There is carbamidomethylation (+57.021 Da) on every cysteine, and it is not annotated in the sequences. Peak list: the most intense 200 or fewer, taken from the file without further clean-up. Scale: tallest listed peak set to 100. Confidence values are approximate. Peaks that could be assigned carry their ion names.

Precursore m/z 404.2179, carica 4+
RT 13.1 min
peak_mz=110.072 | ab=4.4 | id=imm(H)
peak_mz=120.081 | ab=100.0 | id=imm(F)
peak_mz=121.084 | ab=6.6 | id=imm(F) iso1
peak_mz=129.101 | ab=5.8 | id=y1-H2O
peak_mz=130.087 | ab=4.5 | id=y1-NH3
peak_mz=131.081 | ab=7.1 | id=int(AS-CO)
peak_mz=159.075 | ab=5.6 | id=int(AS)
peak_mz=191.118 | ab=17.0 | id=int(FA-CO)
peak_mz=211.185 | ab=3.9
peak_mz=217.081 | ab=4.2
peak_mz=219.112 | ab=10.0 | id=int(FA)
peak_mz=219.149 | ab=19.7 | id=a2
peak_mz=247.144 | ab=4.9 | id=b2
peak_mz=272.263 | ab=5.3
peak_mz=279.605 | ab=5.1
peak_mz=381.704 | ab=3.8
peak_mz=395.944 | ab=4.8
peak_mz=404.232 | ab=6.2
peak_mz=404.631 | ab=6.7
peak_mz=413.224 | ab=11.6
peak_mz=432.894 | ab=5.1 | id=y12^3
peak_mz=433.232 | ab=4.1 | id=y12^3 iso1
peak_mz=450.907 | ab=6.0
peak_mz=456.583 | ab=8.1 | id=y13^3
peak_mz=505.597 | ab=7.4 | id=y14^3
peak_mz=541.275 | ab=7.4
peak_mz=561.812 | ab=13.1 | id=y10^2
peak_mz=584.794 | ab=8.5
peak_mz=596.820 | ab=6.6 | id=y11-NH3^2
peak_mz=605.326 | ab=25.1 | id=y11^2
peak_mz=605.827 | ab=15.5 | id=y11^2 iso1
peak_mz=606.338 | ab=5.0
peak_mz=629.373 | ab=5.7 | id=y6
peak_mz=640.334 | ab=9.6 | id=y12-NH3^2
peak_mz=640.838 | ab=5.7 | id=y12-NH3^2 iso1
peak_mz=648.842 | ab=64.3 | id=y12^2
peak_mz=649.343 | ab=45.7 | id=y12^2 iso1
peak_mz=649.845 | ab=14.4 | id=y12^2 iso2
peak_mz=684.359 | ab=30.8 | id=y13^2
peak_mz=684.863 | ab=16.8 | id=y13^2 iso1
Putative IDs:
1. VFASSAERHAASRPK: 90%
Mods: none
Formula: C69H112N24O21
Precursor error: -0.6 ppm
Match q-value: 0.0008
Protein: Synaptosomal-associated protein 47 (Snap47, Q8R570)
Residues: 314-328
Precursor neutral mass: 1612.842 Da

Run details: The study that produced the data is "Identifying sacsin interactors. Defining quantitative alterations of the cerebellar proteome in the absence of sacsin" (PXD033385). Species listed for the study: Homo sapiens and Mus musculus. Sample conditions: strain: C57BL/6; material: cerebellum; genotype: wild type; extract: whole tissue lysate (8 M urea); method: Orbitrap Exploris 480. The protease here was trypsin. The peptide ions were fragmented by HCD.